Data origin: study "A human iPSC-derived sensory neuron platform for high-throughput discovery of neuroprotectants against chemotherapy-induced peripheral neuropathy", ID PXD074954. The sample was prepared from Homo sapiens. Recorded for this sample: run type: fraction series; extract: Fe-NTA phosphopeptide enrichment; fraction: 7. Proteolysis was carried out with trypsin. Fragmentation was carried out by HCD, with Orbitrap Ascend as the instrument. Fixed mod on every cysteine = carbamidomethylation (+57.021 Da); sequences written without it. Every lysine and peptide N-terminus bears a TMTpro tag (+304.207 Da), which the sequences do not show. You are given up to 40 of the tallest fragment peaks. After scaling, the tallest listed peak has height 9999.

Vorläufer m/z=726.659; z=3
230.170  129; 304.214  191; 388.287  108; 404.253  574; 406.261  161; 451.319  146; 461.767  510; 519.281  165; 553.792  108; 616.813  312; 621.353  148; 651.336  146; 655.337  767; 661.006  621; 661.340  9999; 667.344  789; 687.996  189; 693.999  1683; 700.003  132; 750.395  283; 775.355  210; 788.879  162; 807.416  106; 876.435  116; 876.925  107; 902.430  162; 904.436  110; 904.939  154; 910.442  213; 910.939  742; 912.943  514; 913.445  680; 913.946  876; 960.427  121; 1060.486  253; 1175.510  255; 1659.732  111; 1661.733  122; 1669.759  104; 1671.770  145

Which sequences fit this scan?
TSQEGS(+79.97)S(+79.97)DDAERK (0.99)

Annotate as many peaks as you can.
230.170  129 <none>; 304.214  191 <y2^2>; 388.287  108 <none>; 404.253  574 <y4^2>; 406.261  161 <b1>; 451.319  146 <y1>; 461.767  510 <y5^2>; 519.281  165 <y6^2>; 553.792  108 <y7-H3PO4^2>; 616.813  312 <none>; 621.353  148 <b3>; 651.336  146 <none>; 655.337  767 <none>; 661.006  621 <none>; 661.340  9999 <none>; 667.344  789 <none>; 687.996  189 <none>; 693.999  1683 <precursor-H3PO4^3>; 700.003  132 <none>; 750.395  283 <b4>; 775.355  210 <none>; 788.879  162 <none>; 807.416  106 <b5>; 876.435  116 <b6-H3PO4>; 876.925  107 <none>; 902.430  162 <none>; 904.436  110 <none>; 904.939  154 <none>; 910.442  213 <none>; 910.939  742 <none>; 912.943  514 <none>; 913.445  680 <none>; 913.946  876 <none>; 960.427  121 <none>; 1060.486  253 <none>; 1175.510  255 <none>; 1659.732  111 <none>; 1661.733  122 <none>; 1669.759  104 <none>; 1671.770  145 <none>

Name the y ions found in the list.
y1, y2, y4, y5 and y6.

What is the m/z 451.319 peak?
m/z 451.319 = y1; the last residue (K), charge 1+.

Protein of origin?
Transcriptional regulator ATRX (ATRX, P46100), residues 870 to 882.

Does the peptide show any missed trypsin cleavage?
1: after R12.